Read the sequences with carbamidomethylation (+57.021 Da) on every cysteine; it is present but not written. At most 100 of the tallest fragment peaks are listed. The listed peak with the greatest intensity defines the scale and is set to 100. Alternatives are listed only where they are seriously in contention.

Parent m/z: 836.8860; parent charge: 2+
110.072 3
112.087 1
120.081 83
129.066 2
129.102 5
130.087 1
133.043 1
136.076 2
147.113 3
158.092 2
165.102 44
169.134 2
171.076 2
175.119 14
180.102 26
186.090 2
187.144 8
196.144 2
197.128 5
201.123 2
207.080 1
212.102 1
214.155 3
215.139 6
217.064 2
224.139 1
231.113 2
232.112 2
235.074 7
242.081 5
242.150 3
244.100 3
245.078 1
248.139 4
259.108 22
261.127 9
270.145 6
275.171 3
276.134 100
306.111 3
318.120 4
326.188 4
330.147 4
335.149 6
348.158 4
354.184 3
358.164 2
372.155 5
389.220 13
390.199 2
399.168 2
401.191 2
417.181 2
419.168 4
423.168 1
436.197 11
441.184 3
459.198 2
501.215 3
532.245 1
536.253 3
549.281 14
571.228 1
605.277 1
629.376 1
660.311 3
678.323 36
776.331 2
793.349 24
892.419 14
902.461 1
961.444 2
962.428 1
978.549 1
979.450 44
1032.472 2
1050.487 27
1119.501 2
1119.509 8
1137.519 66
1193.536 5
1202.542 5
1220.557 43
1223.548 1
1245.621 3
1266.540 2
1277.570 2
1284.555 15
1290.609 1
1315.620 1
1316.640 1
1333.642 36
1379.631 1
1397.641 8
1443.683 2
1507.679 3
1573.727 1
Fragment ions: Imm-R-17 112.087 | Imm-F 120.081 | Imm-C(cam) 133.043 | y1-17 158.092 | y1 175.119 | internal LT-28 187.144 | internal LT-18 197.128 | internal M[Oxidation]S-28 207.080 | internal QI-28 214.155 | internal LT 215.139 | internal M[Oxidation]S-18 217.064 | internal M[Oxidation]S 235.074 | internal QI 242.150 | internal DE 245.078 | a2 248.139 | b2-17 259.108 | internal IM[Oxidation] 261.127 | b2 276.134 | internal M[Oxidation]SA 306.111 | y2-17 318.120 | internal IM[Oxidation]S-18 330.147 | y2 335.149 | internal IM[Oxidation]S 348.158 | b3 389.220 | y3-17 419.168 | y3 436.197 | b4 536.253 | y4 549.281 | b5-18 605.277 | y5-18 660.311 | y5 678.323 | y6-17 776.331 | y6 793.349 | y7 892.419 | y8-18 961.444 | y8-17 962.428 | y8 979.450 | y9-18 1032.472 | y9 1050.487 | y10-18 1119.509 | y10 1137.519 | b11-17 1220.557 | y11-18 1266.540 | y11 1284.555 | y12-64 1333.642 | y12-18 1379.631 | y12 1397.641 | y13-18 1507.679
What it could be:
  FQIM[Oxidation]SASVDELTCR	near certain, 99%
Chemical formula: C69H113N19O25S2
Calculated monoisotopic mass: 1671.7596 Da
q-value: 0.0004
Order not fixed by the main ion series: F1-Q2

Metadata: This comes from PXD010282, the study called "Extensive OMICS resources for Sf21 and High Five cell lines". The study's record names Spodoptera frugiperda and Trichoplusia ni. The sample: strain: Sf21; material: cells; extract: tryptic peptides, high pH reversed-phase prefractionated; method: MaxQuant Andromeda peak list, HCD FTMS. The peptides result from digestion with trypsin. The software merged each recognised isotope cluster into one peak at charge 1.